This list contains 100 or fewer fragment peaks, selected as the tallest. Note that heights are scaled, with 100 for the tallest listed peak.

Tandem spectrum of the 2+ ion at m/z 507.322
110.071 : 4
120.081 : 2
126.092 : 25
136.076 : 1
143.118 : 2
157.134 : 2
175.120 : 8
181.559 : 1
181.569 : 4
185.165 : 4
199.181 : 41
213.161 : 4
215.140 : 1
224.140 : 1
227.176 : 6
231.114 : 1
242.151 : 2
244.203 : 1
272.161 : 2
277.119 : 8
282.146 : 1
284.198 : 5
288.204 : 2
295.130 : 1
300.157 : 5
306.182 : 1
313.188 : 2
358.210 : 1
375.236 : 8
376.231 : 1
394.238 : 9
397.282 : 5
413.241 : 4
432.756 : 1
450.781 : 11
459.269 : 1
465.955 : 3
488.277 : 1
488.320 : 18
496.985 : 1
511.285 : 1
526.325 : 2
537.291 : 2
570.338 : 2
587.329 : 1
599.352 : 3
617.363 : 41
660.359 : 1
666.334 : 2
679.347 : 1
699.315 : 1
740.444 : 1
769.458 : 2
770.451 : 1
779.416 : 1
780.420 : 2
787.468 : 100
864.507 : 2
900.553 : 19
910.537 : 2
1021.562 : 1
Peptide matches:
1. IIK(ac)ELSIR, firm
Share of listed intensity explained: 82% | Protein: Actin-related protein 7 (ARP7, Q12406) | Organism: Saccharomyces cerevisiae | Precursor neutral mass: 1012.629 Da | Order not fixed by the main ion series: none
Fragment matches: y6+ (787.468), y5+ (617.363), a2+ (199.181), imm. K(ac)-NH3 (126.092), y7+ (900.553), y4+ (488.320), y7++ (450.781), y6++ (394.238), y1+ (175.120), y3+ (375.236), b2+ (227.176), K(ac)E internal (300.157), b3+ (397.282), IK(ac) internal (284.198), IK(ac)E internal (413.241), y5-H2O+ (599.352), imm. K(ac) (143.118), y2+ (288.204), y6-H2O+ (769.458), b4+ (526.325), K(ac)E-CO internal (272.161), K(ac)E-H2O internal (282.146), y3-NH3+ (358.210)

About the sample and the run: Taxonomy: Saccharomyces cerevisiae. Sample conditions: material: cells; medium: medium lacking leucine and uracil. The digest was prepared with trypsin. Instrument: Orbitrap Eclipse, HCD.